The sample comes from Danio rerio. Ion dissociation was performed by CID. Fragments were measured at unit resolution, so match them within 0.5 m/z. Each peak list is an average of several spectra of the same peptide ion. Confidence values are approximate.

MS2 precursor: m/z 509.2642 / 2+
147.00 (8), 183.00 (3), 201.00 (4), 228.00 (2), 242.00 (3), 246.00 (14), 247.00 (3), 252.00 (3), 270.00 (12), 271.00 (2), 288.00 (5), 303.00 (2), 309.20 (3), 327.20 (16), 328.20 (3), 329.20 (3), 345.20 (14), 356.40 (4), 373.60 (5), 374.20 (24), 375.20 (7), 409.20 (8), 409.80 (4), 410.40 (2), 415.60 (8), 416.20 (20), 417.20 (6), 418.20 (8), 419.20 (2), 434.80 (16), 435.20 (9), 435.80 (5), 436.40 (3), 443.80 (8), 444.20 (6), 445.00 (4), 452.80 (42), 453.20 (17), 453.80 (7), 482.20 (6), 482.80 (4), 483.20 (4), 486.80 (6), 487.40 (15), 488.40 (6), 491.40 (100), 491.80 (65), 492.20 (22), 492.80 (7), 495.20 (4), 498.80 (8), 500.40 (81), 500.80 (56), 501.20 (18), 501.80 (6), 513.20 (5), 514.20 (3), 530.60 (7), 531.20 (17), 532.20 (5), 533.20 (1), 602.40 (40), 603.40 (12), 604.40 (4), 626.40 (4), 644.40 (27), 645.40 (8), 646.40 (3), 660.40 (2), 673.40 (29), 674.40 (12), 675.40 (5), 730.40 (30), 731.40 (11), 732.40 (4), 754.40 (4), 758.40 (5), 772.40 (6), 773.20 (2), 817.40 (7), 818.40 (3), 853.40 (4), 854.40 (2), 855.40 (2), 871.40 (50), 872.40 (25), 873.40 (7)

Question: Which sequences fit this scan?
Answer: (ac)-ASSGADIQVK
How sure: almost certain
Other contenders: none

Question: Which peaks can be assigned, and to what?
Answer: 374.20 y3, 487.40 y4, 602.40 y5, 673.40 y6, 730.40 y7, 817.40 y8, 409.20 y8++, 452.80 y9++, 201.00 b2, 345.20 b4, 416.20 b5, 531.20 b6, 644.40 b7, 772.40 b8, 871.40 b9, 183.00 b2-H2O, 327.20 b4-H2O, 513.20 b6-H2O, 754.40 b8-H2O, 853.40 b9-H2O, 500.40 precursor-H2O++, 375.20 y3 isotope, 417.20 b5 isotope, 488.40 y4 isotope, 532.20 b6 isotope, 603.40 y5 isotope, 645.40 b7 isotope, 674.40 y6 isotope, 731.40 y7 isotope, 818.40 y8 isotope, 872.40 b9 isotope

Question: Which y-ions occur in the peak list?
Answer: y3, y4, y5, y6, y7, y8 and y9.

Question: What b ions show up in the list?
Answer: b2, b4, b5, b6, b7, b8 and b9.

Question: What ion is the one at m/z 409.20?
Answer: Peak m/z 409.20 -> y8++: the last 8 residues (SGADIQVK), charge 2+.